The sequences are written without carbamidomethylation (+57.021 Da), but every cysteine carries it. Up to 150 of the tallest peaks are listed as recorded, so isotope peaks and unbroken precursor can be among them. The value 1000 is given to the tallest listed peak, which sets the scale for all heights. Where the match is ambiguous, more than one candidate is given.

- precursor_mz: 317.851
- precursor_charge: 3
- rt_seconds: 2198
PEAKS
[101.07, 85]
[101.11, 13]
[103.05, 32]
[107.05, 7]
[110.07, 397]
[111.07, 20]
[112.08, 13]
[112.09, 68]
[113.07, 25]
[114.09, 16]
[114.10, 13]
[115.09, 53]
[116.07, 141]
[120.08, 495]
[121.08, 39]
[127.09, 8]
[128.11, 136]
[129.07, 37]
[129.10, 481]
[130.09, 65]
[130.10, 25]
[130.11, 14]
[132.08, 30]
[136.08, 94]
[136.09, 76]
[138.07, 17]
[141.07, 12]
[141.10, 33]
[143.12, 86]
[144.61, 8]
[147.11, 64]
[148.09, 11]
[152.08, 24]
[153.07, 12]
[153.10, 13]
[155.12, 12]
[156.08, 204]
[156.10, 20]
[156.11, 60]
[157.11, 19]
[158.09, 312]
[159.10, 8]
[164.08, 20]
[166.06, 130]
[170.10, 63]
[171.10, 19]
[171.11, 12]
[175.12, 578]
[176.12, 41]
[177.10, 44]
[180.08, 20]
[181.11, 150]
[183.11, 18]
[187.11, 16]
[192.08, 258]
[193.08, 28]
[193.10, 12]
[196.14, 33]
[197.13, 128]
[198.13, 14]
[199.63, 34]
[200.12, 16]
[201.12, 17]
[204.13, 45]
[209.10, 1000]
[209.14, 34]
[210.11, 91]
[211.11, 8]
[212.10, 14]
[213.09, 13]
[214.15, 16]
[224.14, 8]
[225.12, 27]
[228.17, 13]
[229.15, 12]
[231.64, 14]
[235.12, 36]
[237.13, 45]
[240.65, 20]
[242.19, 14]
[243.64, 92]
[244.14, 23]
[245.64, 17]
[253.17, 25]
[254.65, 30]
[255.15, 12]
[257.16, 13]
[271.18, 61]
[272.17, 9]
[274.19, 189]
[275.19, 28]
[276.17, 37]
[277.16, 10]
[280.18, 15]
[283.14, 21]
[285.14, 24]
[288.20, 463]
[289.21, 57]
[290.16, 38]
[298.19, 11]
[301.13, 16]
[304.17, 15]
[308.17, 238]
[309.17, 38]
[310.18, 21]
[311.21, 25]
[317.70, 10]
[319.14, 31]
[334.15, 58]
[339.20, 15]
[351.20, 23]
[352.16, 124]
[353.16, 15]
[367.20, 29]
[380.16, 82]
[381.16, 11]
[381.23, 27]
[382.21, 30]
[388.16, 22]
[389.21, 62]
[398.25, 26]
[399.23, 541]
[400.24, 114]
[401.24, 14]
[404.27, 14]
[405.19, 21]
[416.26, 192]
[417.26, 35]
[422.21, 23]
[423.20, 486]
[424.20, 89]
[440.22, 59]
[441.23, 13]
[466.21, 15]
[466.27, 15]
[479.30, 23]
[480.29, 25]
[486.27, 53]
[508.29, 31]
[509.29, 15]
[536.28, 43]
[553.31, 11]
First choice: AHVDIQLR
Confidence: very strong, 99%
Elemental formula: C41H70N14O12; Matched intensity: 55%; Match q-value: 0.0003; Protein's organism: Equus caballus; Precursor neutral mass: 950.531 Da; Residues whose order the peaks leave open: A1-H2
Identified fragments:
ion	m/z
imm(Q)	101.07
imm(H)	110.07
imm(H) isotope	111.07
imm(R-NH3)	112.09
y2++	144.61
y1-H2O	157.11
y1-NH3	158.09
y1-NH3 isotope	159.10
y1	175.12
y1 isotope	176.12
a2	181.11
y3-NH3++	200.12
b2	209.10
int. HV-CO	209.14
b2 isotope	210.11
b2 2nd isotope	211.11
b4++	212.10
int. HV	237.13
y2-NH3	271.18
a3	280.18
y2	288.20
y2 isotope	289.21
b3-H2O	290.16
b3	308.17
b3 isotope	309.17
int. HVD	352.16
int. HVD isotope	353.16
b7++	389.21
y3-H2O	398.25
y3-NH3	399.23
y3-NH3 isotope	400.24
y3-NH3 2nd isotope	401.24
b4-H2O	405.19
y3	416.26
y3 isotope	417.26
b4	423.20
b4 isotope	424.20
a5	508.29
a5 isotope	509.29
b5	536.28

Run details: The sample originates from Equus caballus. Sample details: material: synovial fluid; extract: ProteoMiner depleted. Protein cleavage by trypsin. The mass spectrometer used for acquisition was Q Exactive.